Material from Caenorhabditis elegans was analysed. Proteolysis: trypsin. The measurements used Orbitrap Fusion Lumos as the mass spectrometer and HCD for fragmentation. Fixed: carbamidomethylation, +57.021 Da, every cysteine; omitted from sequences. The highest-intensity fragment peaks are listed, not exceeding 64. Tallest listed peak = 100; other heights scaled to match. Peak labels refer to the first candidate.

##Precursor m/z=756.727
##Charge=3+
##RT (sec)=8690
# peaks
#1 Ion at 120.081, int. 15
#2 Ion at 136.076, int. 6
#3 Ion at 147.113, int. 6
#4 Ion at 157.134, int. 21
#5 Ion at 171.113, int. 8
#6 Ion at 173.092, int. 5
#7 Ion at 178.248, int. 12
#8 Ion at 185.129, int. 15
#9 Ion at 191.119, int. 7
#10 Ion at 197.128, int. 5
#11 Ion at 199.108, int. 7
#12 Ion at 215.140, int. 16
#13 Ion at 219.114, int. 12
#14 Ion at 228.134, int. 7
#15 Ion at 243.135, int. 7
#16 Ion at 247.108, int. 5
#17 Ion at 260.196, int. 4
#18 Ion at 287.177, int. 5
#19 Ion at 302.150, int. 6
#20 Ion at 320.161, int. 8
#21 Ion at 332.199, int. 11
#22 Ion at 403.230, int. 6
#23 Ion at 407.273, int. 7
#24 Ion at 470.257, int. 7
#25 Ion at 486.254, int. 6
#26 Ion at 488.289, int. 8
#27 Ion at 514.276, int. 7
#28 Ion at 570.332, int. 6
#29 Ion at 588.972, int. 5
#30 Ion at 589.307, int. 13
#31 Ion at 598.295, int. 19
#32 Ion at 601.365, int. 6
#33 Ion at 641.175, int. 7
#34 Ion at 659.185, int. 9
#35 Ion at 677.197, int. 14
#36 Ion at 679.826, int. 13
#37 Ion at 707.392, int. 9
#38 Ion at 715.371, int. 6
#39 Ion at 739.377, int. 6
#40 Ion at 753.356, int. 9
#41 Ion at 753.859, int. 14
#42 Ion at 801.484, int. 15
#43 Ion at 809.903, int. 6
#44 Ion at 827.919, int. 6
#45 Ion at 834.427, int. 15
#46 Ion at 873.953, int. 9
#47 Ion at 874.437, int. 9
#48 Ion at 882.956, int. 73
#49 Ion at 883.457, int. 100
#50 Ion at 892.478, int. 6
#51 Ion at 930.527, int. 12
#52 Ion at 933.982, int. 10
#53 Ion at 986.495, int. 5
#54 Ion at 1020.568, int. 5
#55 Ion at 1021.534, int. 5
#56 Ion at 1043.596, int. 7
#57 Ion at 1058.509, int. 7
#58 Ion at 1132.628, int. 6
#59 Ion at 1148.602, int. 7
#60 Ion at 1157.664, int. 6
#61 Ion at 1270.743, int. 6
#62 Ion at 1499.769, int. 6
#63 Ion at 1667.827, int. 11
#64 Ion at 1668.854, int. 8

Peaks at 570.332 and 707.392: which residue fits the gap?
With a residue mass of 137.059, histidine (H) matches the gap of 137.060.

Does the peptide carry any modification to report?
Nope.

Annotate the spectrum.
147.11 = y1, 260.20 = y2, 407.27 = y3, 570.33 = y4, 707.39 = y5, 1020.57 = y8, 1148.60 = y9, 1499.77 = y12, 1667.83 = y14, 834.43 = y14^2, 882.96 = y15^2, 185.13 = b2, 332.20 = b3, 403.23 = b4, 873.95 = y15-18^2, 874.44 = y15-17^2, 157.13 = a2, 302.15 = int. FAT-18, 320.16 = int. FAT, 120.08 = immonium F, 136.08 = immonium Y, 883.46 = y15^2 isotope

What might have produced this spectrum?
* AIFATPPASTYQEALHYFLK, 0.99

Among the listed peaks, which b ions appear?
b2, b3 and b4.

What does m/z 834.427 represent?
The peak at m/z 834.427 is y14^2: the last 14 residues (PASTYQEALHYFLK), charge 2+.

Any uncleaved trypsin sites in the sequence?
No, none.